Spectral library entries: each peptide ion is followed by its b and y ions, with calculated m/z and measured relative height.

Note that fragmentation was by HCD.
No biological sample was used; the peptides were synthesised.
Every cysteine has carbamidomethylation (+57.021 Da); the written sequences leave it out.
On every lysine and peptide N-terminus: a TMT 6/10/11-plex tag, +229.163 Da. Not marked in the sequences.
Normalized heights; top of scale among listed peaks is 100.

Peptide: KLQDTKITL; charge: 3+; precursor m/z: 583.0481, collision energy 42
- 132.102 (4%) "y1"
- 233.150 (12%) "y2"
- 294.218 (38%) "b1++"
- 350.760 (19%) "b2++"
- 414.789 (22%) "b3++"
- 472.302 (100%) "b4++"
- 522.826 (16%) "b5++"
- 700.512 (4%) "b2"
- 701.455 (6%) "b6++"
- 703.492 (9%) "y4"
- 804.539 (25%) "y5"
- 828.571 (4%) "b3"
- 919.566 (10%) "y6"
- 943.598 (13%) "b4"
- 1044.645 (5%) "b5"
- 1047.625 (9%) "y7"
- 1160.709 (7%) "y8"

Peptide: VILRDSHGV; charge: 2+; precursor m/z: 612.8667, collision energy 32
- 312.167 (19%) "y3"
- 329.239 (61%) "b1"
- 356.258 (5%) "b4++"
- 399.199 (43%) "y4"
- 413.771 (86%) "b5++"
- 442.323 (23%) "b2"
- 457.287 (23%) "b6++"
- 514.226 (11%) "y5"
- 525.817 (100%) "b7++"
- 554.327 (64%) "b8++"
- 555.407 (6%) "b3"
- 670.327 (7%) "y6"
- 711.508 (5%) "b4"
- 783.411 (23%) "y7"
- 826.535 (34%) "b5"
- 896.495 (81%) "y8"
- 913.567 (7%) "b6"

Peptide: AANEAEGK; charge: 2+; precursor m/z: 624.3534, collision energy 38
- 301.207 (71%) "b1"
- 372.244 (37%) "b2"
- 376.276 (28%) "y1"
- 433.297 (100%) "y2"
- 486.287 (28%) "b3"
- 562.340 (32%) "y3"
- 615.330 (81%) "b4"
- 633.377 (55%) "y4"
- 686.367 (30%) "b5"
- 762.419 (22%) "y5"
- 815.410 (51%) "b6"
- 876.462 (34%) "y6"
- 947.500 (40%) "y7"

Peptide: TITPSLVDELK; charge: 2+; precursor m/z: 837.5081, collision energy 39
- 331.218 (100%) "b1"
- 376.276 (71%) "y1"
- 444.302 (77%) "b2"
- 489.360 (40%) "y2"
- 545.350 (78%) "b3"
- 565.337 (2%) "y8++"
- 618.402 (55%) "y3"
- 729.434 (17%) "b5"
- 733.429 (29%) "y4"
- 832.498 (15%) "y5"
- 842.518 (14%) "b6"
- 941.587 (8%) "b7"
- 945.582 (7%) "y6"
- 1032.614 (5%) "y7"
- 1056.614 (14%) "b8"
- 1129.667 (32%) "y8"
- 1185.656 (6%) "b9"
- 1230.714 (8%) "y9"
- 1298.740 (3%) "b10"
- 1343.798 (5%) "y10"

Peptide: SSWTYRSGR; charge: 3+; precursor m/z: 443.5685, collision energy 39
- 175.119 (100%) "y1"
- 232.140 (13%) "y2"
- 317.202 (23%) "b1"
- 319.172 (57%) "y3"
- 319.672 (10%) "y5++"
- 370.196 (10%) "y6++"
- 404.234 (69%) "b2"
- 463.236 (12%) "y7++"
- 505.766 (9%) "b6++"
- 506.752 (18%) "y8++"
- 549.282 (4%) "b7++"
- 590.314 (43%) "b3"
- 691.361 (26%) "b4"
- 739.385 (4%) "y6"
- 925.464 (4%) "y7"